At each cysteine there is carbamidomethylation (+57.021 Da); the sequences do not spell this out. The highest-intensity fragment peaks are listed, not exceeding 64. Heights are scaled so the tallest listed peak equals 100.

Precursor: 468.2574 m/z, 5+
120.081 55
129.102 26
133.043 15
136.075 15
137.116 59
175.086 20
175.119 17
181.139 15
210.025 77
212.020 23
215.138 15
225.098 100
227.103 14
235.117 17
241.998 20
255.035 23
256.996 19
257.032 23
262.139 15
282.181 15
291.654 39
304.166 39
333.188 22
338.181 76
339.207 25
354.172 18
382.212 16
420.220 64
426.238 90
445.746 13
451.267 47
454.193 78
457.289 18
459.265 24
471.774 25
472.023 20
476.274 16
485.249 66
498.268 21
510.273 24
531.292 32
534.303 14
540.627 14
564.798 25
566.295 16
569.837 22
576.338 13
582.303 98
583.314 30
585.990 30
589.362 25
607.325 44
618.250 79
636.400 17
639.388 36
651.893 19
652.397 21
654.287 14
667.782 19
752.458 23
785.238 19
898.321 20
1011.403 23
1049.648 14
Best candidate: R[Label:13C(6)15N(4)]GDDSR[Label:13C(6)15N(4)]PGPWR[Label:13C(6)15N(4)]PLVK[Label:13C(6)15N(2)]PGGWR[Label:13C(6)15N(4)] [uncertain, 45%]
Peaks accounted for: y5²⁺ (291.654) | b6²⁺ (354.172) | b4 (454.193) | y4 (485.249) | b14³⁺ (540.627) | y5 (582.303) | b15³⁺ (585.990)

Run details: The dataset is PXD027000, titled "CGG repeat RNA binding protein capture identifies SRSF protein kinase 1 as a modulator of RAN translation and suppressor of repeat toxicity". Derived from Homo sapiens. The peptides result from digestion with trypsin. MS2 spectra: HCD, acquired on Orbitrap Fusion.